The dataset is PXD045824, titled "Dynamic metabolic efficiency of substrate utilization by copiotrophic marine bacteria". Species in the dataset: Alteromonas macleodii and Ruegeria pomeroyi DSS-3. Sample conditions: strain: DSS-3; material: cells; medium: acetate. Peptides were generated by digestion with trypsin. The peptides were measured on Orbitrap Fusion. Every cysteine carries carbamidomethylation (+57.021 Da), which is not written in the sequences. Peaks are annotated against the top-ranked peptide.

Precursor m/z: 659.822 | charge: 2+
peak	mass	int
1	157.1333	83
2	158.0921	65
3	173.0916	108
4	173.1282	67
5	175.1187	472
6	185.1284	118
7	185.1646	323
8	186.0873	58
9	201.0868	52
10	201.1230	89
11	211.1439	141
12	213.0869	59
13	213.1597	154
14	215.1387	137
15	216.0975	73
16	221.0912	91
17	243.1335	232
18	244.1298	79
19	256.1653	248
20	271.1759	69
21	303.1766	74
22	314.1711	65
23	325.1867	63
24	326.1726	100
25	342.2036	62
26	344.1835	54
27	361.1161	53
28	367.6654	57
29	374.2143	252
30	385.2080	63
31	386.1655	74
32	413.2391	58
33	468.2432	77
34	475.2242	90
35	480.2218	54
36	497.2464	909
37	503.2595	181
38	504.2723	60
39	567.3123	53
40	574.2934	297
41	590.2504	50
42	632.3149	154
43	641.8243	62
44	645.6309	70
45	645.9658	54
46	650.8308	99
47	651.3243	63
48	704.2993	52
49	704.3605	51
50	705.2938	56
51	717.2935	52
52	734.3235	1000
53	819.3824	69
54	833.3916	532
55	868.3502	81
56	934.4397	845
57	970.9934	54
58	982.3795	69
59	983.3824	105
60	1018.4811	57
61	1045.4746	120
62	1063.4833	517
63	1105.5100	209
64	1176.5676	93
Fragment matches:
| m/z | ion |
|---|---|
| 157.13 | internal AL-CO |
| 158.09 | y1-NH3 |
| 173.09 | internal AE-CO |
| 173.13 | internal TV-CO |
| 175.12 | y1 |
| 185.13 | internal AL |
| 201.09 | internal AE |
| 201.12 | internal TV |
| 215.14 | internal LE-CO |
| 243.13 | internal LE |
| 256.17 | b3 |
| 303.18 | y3 |
| 314.17 | internal ALE |
| 326.17 | internal LET-H2O |
| 344.18 | internal LET |
| 361.12 | internal CAE |
| 367.67 | y7(2+) |
| 374.21 | y4 |
| 385.21 | b4 |
| 468.24 | b5-H2O |
| 503.26 | y5 |
| 567.31 | b6-H2O |
| 574.29 | y6 |
| 717.29 | y7-NH3 |
| 734.32 | y7 |
| 833.39 | y8 |
| 934.44 | y9 |
| 1045.47 | y10-H2O |
| 1063.48 | y10 |
| 1176.57 | y11 |
Best match: AALETVCAEAGAR (very high, 99%)
Molecular formula: C53H91N17O20S
Cleavages seen: 10 of 12
Protein: tRNA N6-adenosine threonylcarbamoyltransferase (tsaD, Q5LLR7)
Position in protein: 294-306
Organism: Ruegeria pomeroyi
Measured neutral mass: 1317.629 Da
Probable co-eluting peptide: IVSAQDAETLDR (2+), giving b2 213.16, y6 704.36, y7 819.38, y9 1018.48, y10 1105.51